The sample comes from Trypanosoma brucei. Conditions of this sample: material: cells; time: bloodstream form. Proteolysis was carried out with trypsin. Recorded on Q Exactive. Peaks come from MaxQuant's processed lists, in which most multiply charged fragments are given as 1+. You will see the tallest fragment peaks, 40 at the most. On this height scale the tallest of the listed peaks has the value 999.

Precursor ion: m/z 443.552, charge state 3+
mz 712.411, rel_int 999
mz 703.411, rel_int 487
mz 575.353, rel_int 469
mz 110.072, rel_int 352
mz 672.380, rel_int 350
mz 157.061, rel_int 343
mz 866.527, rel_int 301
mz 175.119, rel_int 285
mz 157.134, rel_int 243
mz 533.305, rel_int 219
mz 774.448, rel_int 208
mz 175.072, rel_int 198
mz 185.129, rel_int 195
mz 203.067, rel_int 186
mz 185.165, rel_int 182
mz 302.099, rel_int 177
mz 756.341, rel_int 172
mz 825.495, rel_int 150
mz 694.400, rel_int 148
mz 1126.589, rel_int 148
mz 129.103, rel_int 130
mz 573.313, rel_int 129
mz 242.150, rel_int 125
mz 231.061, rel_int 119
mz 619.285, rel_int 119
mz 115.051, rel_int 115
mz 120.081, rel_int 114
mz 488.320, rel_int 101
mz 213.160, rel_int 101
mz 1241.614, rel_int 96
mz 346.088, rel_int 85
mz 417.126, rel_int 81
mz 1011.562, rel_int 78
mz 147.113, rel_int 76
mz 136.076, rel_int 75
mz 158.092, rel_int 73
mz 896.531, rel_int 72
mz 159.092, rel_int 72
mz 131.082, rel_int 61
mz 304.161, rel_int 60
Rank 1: SDDDAIHSSLIR
ID confidence: 0.99
Alternative assignments: nothing close
PTMs: none
Formula: C54H89N17O22
Intensity explained: 55%
Protein match: Tb-292 membrane associated protein (Tb03.5L5.760, Q580S2)
Protein positions: 1261-1272
Organism: Trypanosoma brucei
Neutral mass: 1327.634 Da
Order taken from the database: S9-I11
Labelled peaks:
* 712.411 = y6
* 575.353 = y5
* 110.072 = imm. H
* 175.119 = y1
* 157.134 = int. AI-CO
* 175.072 = a2
* 185.129 = int. AI
* 203.067 = b2
* 302.099 = int. DDA
* 825.495 = y7
* 694.400 = y6-H2O
* 1126.589 = y10
* 231.061 = int. DD
* 488.320 = y4
* 1241.614 = y11
* 346.088 = int. DDD
* 417.126 = int. DDDA
* 1011.562 = y9
* 158.092 = y1-NH3
* 896.531 = y8